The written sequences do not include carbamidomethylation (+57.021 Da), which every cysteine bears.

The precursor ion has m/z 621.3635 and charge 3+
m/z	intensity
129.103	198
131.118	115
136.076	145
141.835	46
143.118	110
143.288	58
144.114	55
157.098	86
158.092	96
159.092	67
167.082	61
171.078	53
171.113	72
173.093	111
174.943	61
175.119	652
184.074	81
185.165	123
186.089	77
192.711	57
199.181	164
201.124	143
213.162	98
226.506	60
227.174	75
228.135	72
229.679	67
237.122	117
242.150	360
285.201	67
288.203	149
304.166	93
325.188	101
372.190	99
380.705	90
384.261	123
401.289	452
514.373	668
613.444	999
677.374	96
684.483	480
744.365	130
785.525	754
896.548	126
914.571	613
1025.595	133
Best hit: [Carbamyl]-LQTYKTAVETAVLLLR
Confidence in the match: 85%
Close rivals: LQTYK[Carbamyl]TAVETAVLLLR (10%)
PTMs: carbamylation on the N-terminus; Theoretical neutral mass: 1861.0673 Da; Precursor error: +0.7 ppm; Share of listed intensity explained: 75%; Protein match: T-complex protein 1 subunit gamma (CCT3, P49368); Protein positions: 503-518
Interpreted peaks (top candidate):
- 613.444: y5
- 785.525: y7
- 514.373: y4
- 175.119: y1
- 914.571: y8
- 684.483: y6
- 401.289: y3
- 129.103: a1
- 199.181: int LL-CO
- 288.203: y2
- 136.076: imm Y
- 896.548: y8-H2O
- 384.261: y3-NH3
- 185.165: int VL-CO
- 173.093: int TA
- 143.118: int AV-CO
- 213.162: int VL
- 158.092: y1-NH3
- 677.374: b5
- 380.705: b6-H2O++
- 157.098: b1
- 227.174: int LL
- 171.113: int AV

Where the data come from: The sample was taken from Homo sapiens. Experimental condition: method: shotgun proteomics, Q Exactive. Enzyme: trypsin. Note that fragmentation was by HCD.